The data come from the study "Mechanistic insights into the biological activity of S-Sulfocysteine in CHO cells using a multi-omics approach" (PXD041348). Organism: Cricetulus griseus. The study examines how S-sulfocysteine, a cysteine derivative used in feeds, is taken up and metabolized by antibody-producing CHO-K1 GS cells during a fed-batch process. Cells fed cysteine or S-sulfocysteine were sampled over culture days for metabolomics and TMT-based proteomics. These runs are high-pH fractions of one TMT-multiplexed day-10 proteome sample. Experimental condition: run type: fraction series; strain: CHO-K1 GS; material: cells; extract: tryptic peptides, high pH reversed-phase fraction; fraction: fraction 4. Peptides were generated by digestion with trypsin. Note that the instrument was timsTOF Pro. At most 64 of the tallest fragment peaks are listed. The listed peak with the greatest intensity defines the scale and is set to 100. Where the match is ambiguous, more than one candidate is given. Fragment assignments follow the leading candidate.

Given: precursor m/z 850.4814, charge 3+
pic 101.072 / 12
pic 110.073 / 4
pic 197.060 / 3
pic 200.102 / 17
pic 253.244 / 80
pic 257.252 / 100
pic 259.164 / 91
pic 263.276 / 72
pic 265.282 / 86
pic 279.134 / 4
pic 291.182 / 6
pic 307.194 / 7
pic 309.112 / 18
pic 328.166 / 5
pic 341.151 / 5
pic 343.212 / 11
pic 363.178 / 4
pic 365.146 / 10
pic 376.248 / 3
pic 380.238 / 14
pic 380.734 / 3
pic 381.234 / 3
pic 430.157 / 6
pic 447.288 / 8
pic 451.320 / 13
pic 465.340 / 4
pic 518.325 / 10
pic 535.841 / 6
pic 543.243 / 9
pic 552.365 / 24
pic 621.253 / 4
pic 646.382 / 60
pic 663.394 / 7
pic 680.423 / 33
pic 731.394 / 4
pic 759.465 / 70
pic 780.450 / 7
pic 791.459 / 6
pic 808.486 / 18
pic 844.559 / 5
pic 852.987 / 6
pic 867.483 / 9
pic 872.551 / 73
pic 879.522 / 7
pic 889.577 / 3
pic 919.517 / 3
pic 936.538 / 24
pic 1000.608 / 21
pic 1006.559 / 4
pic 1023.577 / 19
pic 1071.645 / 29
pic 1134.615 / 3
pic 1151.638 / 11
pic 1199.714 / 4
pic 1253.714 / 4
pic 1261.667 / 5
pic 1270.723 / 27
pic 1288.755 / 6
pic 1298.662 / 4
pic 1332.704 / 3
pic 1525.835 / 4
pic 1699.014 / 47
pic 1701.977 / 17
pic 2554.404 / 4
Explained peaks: 451.320 -> y_1; 552.365 -> y_2; 680.423 -> y_3; 808.486 -> y_4; 879.522 -> y_5; 936.538 -> y_6; 1023.577 -> y_7; 1151.638 -> y_8; 376.248 -> b_1; 447.288 -> b_2; 518.325 -> b_3; 646.382 -> b_4; 759.465 -> b_5; 872.551 -> b_6; 1000.608 -> b_7; 1071.645 -> b_8; 1199.714 -> b_9; 1270.723 -> b_10; 663.394 -> y_3-NH3; 791.459 -> y_4-NH3; 919.517 -> y_6-NH3; 1006.559 -> y_7-NH3; 1134.615 -> y_8-NH3; 1261.667 -> y_9-H2O; 1332.704 -> y_10-H2O; 731.394 -> y_11-NH3^2; 1253.714 -> b_10-NH3; 844.559 -> a_6; 200.102 -> internal-AQ; 101.072 -> imm(Q)
Leading candidate: (tmtpro)-AAAQLLQAQAQQSGAQQTK(tmtpro), probability 99%
Mods: a TMTpro tag on the N-terminus and a TMTpro tag on K19
Chemical formula: C96[13C]14H187N29[15N]4O35
Theoretical neutral mass: 2548.4218 Da
Explained intensity: 44%
Bond coverage: 18 of 18
Order not fixed by the main ion series: none